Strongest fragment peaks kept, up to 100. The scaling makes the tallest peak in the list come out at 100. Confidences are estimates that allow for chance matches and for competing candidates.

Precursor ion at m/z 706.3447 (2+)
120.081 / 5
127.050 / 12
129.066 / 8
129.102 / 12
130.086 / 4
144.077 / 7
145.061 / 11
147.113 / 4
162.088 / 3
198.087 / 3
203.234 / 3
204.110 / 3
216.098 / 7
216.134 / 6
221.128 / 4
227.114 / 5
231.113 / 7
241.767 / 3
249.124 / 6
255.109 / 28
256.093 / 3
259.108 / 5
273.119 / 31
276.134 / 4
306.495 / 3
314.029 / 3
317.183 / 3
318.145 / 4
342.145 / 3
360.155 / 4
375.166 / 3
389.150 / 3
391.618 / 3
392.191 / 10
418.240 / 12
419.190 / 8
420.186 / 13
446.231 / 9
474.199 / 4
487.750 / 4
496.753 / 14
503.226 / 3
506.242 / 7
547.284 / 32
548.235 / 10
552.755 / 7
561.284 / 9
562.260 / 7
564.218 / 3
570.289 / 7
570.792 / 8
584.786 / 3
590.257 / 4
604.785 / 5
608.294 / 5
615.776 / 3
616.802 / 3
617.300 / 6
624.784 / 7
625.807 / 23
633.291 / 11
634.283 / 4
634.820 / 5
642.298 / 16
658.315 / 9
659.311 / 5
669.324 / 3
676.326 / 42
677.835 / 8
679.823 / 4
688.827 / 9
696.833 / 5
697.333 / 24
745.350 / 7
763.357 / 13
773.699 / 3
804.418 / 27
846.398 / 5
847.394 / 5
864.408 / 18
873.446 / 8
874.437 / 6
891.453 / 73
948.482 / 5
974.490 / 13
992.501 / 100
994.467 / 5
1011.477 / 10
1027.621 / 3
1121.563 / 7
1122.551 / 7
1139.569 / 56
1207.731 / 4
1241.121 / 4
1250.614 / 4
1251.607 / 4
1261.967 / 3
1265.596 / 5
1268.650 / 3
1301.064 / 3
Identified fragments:
m/z 147.113: y1
m/z 418.240: y3
m/z 547.284: y4
m/z 676.326: y5
m/z 804.418: y6
m/z 891.453: y7
m/z 446.231: y7++
m/z 992.501: y8
m/z 496.753: y8++
m/z 1139.569: y9
m/z 570.289: y9++
m/z 677.835: y11++
m/z 145.061: b2
m/z 273.119: b3
m/z 420.186: b4
m/z 633.291: b11++
m/z 129.102: y1-H2O
m/z 130.086: y1-NH3
m/z 658.315: y5-H2O
m/z 873.446: y7-H2O
m/z 974.490: y8-H2O
m/z 487.750: y8-H2O++
m/z 1121.563: y9-H2O
m/z 1122.551: y9-NH3
m/z 561.284: y9-H2O++
m/z 1250.614: y10-NH3
m/z 625.807: y10-NH3++
m/z 669.324: y11-NH3++
m/z 127.050: b2-H2O
m/z 255.109: b3-H2O
m/z 256.093: b3-NH3
m/z 503.226: b5-H2O
m/z 590.257: b6-H2O
m/z 847.394: b8-H2O
m/z 624.784: b11-NH3++
m/z 392.191: a4
m/z 697.333: precursor-H2O++
m/z 198.087: int SQ-H2O
m/z 216.098: int SQ
m/z 216.134: int SK
m/z 221.128: int FT-CO
m/z 231.113: int FT-H2O
m/z 249.124: int FT
m/z 276.134: int QF
m/z 317.183: int TSK
m/z 120.081: F immonium
m/z 570.792: y9++ isotope
m/z 1251.607: y10-NH3 isotope
Proposed peptide: GSQFTSKEERDK, 99%
Mods: none
Elemental formula: C58H94N18O23
Theoretical neutral mass: 1410.6739 Da
Mass error: +0.7 ppm
Bond coverage: 10 of 11
Protein's organism: Homo sapiens
Precursor neutral mass: 1410.675 Da

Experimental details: The sample analysed here came from Homo sapiens. The sample: clinical group: histologically normal; time: fetal; material: ovary; extract: basic reversed-phase peptide fractionation; method: basic reversed-phase fractionation, LTQ Orbitrap Elite; fraction: 05. Enzyme: trypsin. MS2 fragmentation method: HCD.